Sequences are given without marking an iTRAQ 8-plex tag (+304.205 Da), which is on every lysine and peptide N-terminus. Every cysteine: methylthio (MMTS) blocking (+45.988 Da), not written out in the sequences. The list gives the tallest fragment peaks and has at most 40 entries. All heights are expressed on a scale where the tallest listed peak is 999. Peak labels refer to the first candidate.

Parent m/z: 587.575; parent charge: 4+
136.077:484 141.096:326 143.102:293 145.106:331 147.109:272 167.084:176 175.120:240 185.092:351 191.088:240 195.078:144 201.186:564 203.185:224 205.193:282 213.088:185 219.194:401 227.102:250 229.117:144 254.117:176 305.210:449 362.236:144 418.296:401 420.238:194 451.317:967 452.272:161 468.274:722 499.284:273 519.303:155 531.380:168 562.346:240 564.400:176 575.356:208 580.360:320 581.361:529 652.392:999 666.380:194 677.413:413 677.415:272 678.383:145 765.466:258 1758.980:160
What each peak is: b3 = 652.392, y1 = 451.317, b1 = 468.274, b2 = 581.361, imm Y = 136.077, whole tag = 305.210, y3 = 677.413, y2 = 580.360, y2-18 = 562.346
Leading candidate: YIAIASTTVETTDPEK [very likely, 90%]
Molecular formula: C90[13C]14H171N23[15N]2O35 | Cleavages seen: 6 of 15 | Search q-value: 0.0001 | Protein match: Rab GDP dissociation inhibitor alpha (GDI1, P31150) | Residues: 349-364 | Organism: Homo sapiens | Observed mass: 2346.271 Da

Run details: Sample source (organism): Homo sapiens. Recorded for this sample: strain: Calu-3; material: cells. The proteins were cleaved with trypsin. Which instrument? TripleTOF 5600.